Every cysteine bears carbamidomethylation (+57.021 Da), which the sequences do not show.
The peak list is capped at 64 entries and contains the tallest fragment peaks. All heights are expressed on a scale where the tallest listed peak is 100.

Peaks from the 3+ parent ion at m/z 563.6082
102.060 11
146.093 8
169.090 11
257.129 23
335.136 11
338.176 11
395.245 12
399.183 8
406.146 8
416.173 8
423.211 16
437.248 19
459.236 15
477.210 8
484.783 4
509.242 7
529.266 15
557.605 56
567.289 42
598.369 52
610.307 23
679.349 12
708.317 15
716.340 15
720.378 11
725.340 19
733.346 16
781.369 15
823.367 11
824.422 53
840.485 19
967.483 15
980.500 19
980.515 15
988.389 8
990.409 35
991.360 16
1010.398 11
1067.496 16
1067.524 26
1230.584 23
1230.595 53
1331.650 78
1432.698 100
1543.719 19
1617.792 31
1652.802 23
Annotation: 610.307 is y4 | 725.340 is y5 | 824.422 is y6 | 980.500 is y8 | 1067.524 is y9 | 1230.595 is y10 | 1331.650 is y11 | 1432.698 is y12 | 1617.792 is y14 | 257.129 is b3 | 708.317 is y5-NH3 | 1543.719 is y13-NH3 | 557.605 is prec-H2O+++
Hits:
  AGQTTYSGVVDCFRK [very strong, 99%]
PTMs: only the fixed ones
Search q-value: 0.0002
Protein's organism: Mus musculus
Neutral mass: 1687.803 Da

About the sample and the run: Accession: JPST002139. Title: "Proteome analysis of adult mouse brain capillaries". The sample is from Mus musculus. Recorded for this sample: time: adult. Protease for the digest: trypsin. Acquisition was done on TripleTOF 5600.